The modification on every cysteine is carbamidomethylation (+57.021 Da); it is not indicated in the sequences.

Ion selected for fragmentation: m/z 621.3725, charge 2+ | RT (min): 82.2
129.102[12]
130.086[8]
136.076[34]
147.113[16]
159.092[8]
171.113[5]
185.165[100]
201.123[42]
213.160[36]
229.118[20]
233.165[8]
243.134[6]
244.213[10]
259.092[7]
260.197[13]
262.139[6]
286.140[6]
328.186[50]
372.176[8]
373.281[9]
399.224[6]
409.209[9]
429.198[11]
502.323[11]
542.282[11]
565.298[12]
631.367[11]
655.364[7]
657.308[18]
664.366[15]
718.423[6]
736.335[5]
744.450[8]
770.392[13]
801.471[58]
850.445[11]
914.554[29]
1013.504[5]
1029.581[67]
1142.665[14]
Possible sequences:
1) VLDLGLEEILK (almost certain, 99%)
Theoretical neutral mass: 1240.7279 Da
Error: +2.1 ppm
Bond coverage: 10 of 10
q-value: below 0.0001
Neutral mass: 1240.730 Da
Order not fixed by the main ion series: none
Matched peaks:
| m/z | ion |
|---|---|
| 185.165 | a2 |
| 1029.581 | y9 |
| 801.471 | y7 |
| 328.186 | b3 |
| 213.160 | b2 |
| 914.554 | y8 |
| 147.113 | y1 |
| 1142.665 | y10 |
| 260.197 | y2 |
| 129.102 | y1-H2O |
| 631.367 | y5 |
| 429.198 | int GLEE |
| 502.323 | y4 |
| 373.281 | y3 |
| 130.086 | y1-NH3 |
| 372.176 | int LEE |
| 744.450 | y6 |
| 259.092 | int EE |
| 286.140 | int DLG |
| 243.134 | int LE |
| 399.224 | int LDLG |
| 171.113 | int LG |
Likely co-fragmented peptide: DLYWVGVFDK (2+, m/z 621.31): b2 229.118, y2 262.139, y3 409.209, y5 565.298, y6 664.366, y7 850.445, y8 1013.504

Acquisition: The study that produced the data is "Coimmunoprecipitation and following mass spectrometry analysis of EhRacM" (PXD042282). The sample material stems from Entamoeba histolytica HM-1:IMSS. Sample conditions: strain: HM-1:IMSS; material: trophozoites; genotype: empty vector (pEhEx-HA mock); treatment: DSP crosslinking; medium: BIS medium; extract: anti-HA co-immunoprecipitation eluate. The peptides result from digestion with trypsin. Mass spectrometer used: Orbitrap Fusion Lumos.